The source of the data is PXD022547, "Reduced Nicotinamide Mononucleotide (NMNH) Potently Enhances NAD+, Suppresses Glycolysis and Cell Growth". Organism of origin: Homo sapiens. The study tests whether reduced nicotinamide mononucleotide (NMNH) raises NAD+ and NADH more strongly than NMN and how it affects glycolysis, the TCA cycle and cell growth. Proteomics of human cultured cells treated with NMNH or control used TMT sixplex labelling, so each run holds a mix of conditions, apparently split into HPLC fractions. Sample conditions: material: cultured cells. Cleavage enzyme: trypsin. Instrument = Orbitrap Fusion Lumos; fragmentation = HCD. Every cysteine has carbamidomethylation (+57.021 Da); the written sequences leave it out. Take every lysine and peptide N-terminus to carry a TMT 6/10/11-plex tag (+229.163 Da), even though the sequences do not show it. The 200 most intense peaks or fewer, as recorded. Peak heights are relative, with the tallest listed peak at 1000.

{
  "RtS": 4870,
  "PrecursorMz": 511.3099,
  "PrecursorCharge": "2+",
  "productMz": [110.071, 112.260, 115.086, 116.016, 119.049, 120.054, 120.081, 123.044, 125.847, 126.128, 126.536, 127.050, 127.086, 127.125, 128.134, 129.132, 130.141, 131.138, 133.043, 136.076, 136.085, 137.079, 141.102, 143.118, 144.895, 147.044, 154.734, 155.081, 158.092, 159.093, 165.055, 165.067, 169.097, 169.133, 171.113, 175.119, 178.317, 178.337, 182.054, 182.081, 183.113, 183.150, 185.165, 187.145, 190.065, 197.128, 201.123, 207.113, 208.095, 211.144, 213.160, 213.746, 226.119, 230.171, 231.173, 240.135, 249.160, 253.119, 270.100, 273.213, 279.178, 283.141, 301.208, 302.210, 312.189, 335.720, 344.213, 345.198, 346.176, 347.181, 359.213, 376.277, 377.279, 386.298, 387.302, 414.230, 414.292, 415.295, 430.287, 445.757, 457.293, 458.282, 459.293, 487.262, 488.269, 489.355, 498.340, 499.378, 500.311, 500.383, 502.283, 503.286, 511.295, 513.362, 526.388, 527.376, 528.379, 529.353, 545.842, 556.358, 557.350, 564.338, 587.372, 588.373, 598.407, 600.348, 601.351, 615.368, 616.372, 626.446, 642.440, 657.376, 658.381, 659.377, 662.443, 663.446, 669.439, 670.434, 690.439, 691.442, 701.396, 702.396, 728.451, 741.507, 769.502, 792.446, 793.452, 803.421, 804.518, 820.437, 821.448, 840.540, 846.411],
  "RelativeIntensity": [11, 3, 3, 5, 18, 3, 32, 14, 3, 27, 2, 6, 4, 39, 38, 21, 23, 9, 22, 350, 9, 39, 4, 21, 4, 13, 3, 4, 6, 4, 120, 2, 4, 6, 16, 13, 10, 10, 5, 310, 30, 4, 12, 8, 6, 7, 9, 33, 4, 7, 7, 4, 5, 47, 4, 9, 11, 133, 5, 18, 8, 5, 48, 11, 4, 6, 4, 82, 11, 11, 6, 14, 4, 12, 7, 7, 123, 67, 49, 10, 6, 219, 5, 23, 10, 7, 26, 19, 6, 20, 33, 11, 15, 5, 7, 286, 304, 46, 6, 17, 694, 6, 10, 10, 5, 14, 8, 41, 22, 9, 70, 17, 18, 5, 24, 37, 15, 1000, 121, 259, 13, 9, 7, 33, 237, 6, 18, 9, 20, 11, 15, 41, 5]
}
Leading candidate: DIVLVAY
Posterior probability: 98%
Chemical formula: C46[13C]4H81N8[15N]O13; Monoisotopic mass: 1020.6058 Da; Precursor error: -0.6 ppm; Backbone bonds with an ion: 6 of 6; Precursor neutral mass: 1020.605 Da; Order not shown by the fragments: none
Labelled peaks: 670.43 b4, 557.35 b3, 136.08 immonium Y, 182.08 y1, 769.50 b5, 458.28 b2, 253.12 y2, 345.20 b1, 642.44 a4, 430.29 a2, 230.17 whole tag, 529.35 a3, 840.54 b6, 127.13 tag reporter, 137.08 immonium Y isotope, 128.13 tag reporter, 741.51 a5, 126.13 tag reporter, 130.14 tag reporter, 129.13 tag reporter, 143.12 int(VA-CO), 171.11 int(VA), 185.17 int(IV-CO), 131.14 tag reporter, 213.16 int(IV), 564.34 y5, 231.17 whole tag isotope